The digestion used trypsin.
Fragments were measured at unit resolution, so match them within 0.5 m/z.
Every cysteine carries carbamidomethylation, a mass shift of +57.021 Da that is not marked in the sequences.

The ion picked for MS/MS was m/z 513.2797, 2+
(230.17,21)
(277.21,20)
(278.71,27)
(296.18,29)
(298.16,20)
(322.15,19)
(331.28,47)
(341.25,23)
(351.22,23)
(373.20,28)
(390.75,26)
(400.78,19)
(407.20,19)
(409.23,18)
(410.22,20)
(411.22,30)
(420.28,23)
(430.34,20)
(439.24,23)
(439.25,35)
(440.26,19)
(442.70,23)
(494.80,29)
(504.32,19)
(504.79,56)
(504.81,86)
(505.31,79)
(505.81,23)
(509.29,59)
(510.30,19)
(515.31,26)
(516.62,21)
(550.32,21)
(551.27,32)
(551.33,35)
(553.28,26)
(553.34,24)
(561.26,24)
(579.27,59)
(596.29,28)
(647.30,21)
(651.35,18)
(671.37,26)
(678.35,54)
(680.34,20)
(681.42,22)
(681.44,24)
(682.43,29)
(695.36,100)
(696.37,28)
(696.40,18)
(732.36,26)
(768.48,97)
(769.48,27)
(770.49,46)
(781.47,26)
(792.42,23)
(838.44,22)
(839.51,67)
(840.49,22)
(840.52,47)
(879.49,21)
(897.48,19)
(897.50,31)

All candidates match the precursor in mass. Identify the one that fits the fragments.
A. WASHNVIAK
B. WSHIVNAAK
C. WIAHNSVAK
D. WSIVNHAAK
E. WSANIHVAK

A

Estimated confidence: 0.98
Peak annotations: 230.17 a2, 331.28 y3, 341.25 y6++, 420.28 y8++, 430.34 y4, 504.32 precursor-H2O++, 579.27 b5-NH3, 596.29 b5, 678.35 b6-NH3, 681.44 y6, 695.36 b6, 696.37 b6 isotope, 768.48 y7, 769.48 y7 isotope, 839.51 y8, 840.49 y8 isotope, 879.49 b8